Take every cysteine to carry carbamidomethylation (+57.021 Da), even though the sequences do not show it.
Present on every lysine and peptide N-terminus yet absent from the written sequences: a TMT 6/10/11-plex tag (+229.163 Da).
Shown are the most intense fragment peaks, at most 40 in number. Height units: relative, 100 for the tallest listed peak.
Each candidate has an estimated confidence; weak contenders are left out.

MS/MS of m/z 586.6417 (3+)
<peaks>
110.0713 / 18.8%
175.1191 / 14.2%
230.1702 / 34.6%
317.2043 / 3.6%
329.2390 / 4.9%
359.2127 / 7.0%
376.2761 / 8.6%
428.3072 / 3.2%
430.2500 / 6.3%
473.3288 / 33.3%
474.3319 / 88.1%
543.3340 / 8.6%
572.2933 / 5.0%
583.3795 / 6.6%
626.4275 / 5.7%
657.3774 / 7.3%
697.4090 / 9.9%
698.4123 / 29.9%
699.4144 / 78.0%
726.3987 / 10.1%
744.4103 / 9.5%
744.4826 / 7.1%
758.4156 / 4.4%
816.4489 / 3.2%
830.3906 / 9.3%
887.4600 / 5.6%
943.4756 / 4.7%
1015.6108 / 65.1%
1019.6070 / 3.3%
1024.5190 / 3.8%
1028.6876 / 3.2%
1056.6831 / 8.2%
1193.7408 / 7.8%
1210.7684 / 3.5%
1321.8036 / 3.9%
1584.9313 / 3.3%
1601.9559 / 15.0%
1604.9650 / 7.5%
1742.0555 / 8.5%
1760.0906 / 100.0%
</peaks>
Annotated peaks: 230.1702 (tag ion); 110.0713 (H immonium); 175.1191 (y(1)); 726.3987 (b(5)-H2O); 744.4103 (b(5)); 830.3906 (y(7)); 543.3340 (b(3)); 657.3774 (b(4)); 572.2933 (y(4)); 329.2390 (b(1)); 943.4756 (y(8)); 428.3072 (b(2))
Assignment: VVDNSALGNSPYHR
Certainty: probable
Mods: only the fixed ones
Chemical formula: C73[13C]4H121N22[15N]O24
Monoisotopic mass: 1756.9059 Da
Precursor mass error: -1.5 ppm
Intensity explained: 20%
Bonds covered: 9 of 13
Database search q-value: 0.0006
Taxon: Homo sapiens
Order not shown by the fragments: G8-S10, P11-H13

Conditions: Sample from Homo sapiens. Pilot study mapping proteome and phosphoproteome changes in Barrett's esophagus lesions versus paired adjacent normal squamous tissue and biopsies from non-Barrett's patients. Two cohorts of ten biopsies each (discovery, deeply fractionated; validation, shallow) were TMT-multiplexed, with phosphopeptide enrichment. Conditions of this sample: material: esophageal biopsy; multiplexed: Barrett's esophagus, paired adjacent normal and non-Barrett's control biopsies. The protease used was trypsin. The mass spectrometer was Q Exactive HF-X. Charge deconvolution was applied to those fragments whose charge was readable.